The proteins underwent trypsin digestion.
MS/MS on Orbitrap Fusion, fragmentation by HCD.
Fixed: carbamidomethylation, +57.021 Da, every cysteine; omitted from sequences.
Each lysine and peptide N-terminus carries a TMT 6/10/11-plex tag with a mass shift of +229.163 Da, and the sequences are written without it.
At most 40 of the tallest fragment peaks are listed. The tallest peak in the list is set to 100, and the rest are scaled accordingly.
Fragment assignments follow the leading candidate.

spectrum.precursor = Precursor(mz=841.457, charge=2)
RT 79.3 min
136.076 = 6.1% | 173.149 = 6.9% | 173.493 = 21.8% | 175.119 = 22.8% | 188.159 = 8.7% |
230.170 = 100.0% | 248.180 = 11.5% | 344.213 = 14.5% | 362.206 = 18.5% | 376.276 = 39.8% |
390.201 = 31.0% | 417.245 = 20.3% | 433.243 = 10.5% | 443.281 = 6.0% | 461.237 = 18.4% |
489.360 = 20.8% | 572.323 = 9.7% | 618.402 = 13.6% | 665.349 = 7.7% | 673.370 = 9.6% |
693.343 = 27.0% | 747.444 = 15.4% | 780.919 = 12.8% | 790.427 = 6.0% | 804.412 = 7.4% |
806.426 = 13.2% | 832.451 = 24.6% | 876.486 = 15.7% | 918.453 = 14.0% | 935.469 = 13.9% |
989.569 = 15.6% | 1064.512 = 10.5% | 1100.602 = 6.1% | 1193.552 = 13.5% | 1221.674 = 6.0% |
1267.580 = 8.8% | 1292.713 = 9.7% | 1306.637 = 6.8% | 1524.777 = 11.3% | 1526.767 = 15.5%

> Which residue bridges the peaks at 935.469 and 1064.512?
Measured gap 129.043 versus residue mass 129.043: a match to glutamate (E).

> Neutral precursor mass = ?
1680.899 Da [(m/z − 1.00728) × 2].

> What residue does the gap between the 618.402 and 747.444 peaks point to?
Taking the difference yields 129.042, in agreement with glutamate (E), residue mass 129.043.

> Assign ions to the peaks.
| m/z | ion |
|---|---|
| 230.170 | cleaved tag |
| 376.276 | y1 |
| 832.451 | precursor-H2O++ |
| 489.360 | y2 |
| 876.486 | y5 |
| 747.444 | y4 |
| 918.453 | b6-NH3 |
| 935.469 | b6 |
| 618.402 | y3 |
| 1193.552 | b8 |
| 806.426 | b5 |
| 1064.512 | b7 |
| 572.323 | b3 |
| 1306.637 | b9 |

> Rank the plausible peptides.
  ADRFSEEEIK, confident

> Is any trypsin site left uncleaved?
1 found, after R3.

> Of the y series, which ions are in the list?
y1, y2, y3, y4 and y5.

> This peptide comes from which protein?
Myosin light chain 10 (MYL10, A0A8D1VPV0), residues 128 to 137.

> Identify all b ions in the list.
b3, b5, b6, b7, b8 and b9.